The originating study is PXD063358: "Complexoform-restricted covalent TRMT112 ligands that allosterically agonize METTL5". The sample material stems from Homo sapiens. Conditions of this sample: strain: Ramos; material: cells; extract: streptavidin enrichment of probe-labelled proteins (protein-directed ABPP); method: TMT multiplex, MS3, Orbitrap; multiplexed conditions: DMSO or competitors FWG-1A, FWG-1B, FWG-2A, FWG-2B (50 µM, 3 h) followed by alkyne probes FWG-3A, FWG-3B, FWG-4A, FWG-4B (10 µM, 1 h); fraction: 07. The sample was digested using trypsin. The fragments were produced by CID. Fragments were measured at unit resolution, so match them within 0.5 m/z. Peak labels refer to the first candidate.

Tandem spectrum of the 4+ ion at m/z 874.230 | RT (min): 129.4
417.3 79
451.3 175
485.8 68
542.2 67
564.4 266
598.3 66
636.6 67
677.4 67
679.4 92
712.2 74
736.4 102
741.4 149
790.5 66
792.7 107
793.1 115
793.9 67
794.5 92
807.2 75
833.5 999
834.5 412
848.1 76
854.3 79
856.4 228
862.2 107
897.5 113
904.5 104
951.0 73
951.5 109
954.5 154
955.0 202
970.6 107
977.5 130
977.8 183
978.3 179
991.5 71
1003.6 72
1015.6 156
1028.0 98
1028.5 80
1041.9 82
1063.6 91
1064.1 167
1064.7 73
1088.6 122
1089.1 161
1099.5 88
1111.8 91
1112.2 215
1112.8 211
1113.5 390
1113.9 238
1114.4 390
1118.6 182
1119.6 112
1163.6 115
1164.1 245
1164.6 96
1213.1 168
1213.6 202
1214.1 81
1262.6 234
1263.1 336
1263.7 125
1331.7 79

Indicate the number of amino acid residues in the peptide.
23 residues long.

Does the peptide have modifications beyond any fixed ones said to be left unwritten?
Yes, list a TMTpro tag on the N-terminus, a TMTpro tag on K10 and a TMTpro tag on K23.

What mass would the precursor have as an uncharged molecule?
3492.891 Da, obtained as 4 × (m/z − 1.00728).

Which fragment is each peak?
* 417.3 = y5++
* 451.3 = y1
* 485.8 = y6++
* 564.4 = y2
* 679.4 = y3
* 736.4 = y4
* 741.4 = b4
* 793.1 = y16+++
* 833.5 = y5
* 834.5 = y5 isotope
* 904.5 = b5
* 954.5 = b11++
* 970.6 = y6
* 977.8 = b21+++
* 1003.6 = b6
* 1028.0 = b12++
* 1063.6 = b13++
* 1118.6 = b7
* 1119.6 = b7 isotope
* 1163.6 = b15++
* 1213.1 = b16++
* 1263.1 = b17++

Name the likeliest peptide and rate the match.
* (tmtpro)-TYTAYVDLEK(tmtpro)DFAAEVVHPGDLK(tmtpro): 0.99

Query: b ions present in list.
b4, b5, b6, b7, b11, b12, b13, b15, b16, b17 and b21.

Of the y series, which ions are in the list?
y1, y2, y3, y4, y5, y6 and y16.

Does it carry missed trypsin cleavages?
The number of missed sites is 1: after K10.